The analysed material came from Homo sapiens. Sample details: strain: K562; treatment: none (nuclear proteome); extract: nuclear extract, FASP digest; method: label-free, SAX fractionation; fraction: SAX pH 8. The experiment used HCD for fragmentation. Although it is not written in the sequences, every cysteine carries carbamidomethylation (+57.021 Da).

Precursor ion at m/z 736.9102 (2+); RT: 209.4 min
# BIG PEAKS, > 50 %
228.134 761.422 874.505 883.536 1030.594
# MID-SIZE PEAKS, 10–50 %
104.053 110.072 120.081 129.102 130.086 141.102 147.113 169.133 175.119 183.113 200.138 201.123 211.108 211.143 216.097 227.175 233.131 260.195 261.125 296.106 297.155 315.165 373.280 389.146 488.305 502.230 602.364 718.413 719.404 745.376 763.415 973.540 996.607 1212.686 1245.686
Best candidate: INSQGVICLDILK
Match probability: 99%
Other possibilities: nothing close
Modified residues: only the fixed ones
Chemical formula: C64H113N17O20S
Monoisotopic mass: 1471.8069 Da
Mass error: -0.7 ppm
Explained intensity: 56%
Cleavages seen: 9 of 12
Observed mass: 1471.806 Da
Residues whose order the peaks leave open: I1-N2, G5-V6, C8-L9
Matched peaks:
129.10: y1-H2O
130.09: y1-NH3
147.11: y1
200.14: a2
211.11: b2-NH3
216.10: internal SQ
227.18: internal IL
228.13: b2
260.20: y2
297.16: b3-H2O
315.17: b3
373.28: y3
389.15: internal CLD
488.31: y4
502.23: internal ICLD
761.42: y6
874.51: y7
1030.59: y9
1245.69: y11